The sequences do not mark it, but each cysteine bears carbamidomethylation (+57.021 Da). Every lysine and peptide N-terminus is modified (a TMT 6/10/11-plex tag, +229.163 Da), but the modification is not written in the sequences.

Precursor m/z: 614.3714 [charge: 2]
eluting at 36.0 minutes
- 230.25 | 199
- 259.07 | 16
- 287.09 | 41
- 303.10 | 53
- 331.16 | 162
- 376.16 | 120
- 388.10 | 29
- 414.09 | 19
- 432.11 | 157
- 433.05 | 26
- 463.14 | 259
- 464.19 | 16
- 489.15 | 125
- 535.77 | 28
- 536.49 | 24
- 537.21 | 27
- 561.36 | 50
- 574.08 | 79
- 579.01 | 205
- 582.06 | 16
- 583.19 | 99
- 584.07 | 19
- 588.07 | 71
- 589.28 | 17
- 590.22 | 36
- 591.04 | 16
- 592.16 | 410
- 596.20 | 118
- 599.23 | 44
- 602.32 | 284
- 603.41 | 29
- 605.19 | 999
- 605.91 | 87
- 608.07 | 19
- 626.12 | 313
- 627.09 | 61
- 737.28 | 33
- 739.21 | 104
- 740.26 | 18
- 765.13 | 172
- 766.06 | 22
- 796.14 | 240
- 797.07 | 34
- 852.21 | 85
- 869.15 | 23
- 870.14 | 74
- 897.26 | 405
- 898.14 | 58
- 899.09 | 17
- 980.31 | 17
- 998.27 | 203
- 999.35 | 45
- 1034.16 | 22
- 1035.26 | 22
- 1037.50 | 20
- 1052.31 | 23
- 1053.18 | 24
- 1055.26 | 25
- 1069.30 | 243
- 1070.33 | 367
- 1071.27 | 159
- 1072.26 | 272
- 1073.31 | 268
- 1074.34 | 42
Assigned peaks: y1 +K (376.16) | y2 +S (463.14) | y3 +Y (626.12) | y4 +L (739.21) | y5 +G (796.14) | y6 +T (897.26) | b1 +T (331.16) | b2 +T (432.11) | b3 +G (489.15) | b4 +L (602.32) | b5 +Y (765.13) | b6 +S (852.21) | b2-H2O (414.09) | a1 (303.10) | a5 (737.28) | precursor-H2O++ (605.19) | b2 isotope (433.05) | y2 isotope (464.19) | b4 isotope (603.41) | y3 isotope (627.09) | y4 isotope (740.26) | b5 isotope (766.06) | y5 isotope (797.07) | y6 isotope (898.14)
Sequence: TTGLYSK [0.99]
Calculated mass: 1226.7276 Da | Error: +0.5 ppm | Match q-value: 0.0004 | Protein: Carboxypeptidase D (Cpd, O89001) | Order not shown by the fragments: none

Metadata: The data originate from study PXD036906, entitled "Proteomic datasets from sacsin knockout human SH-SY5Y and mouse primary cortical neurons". Sample origin: Mus musculus. The proteins underwent trypsin digestion. Fragmented by CID. The fragment scans are low resolution (about ±0.5 m/z).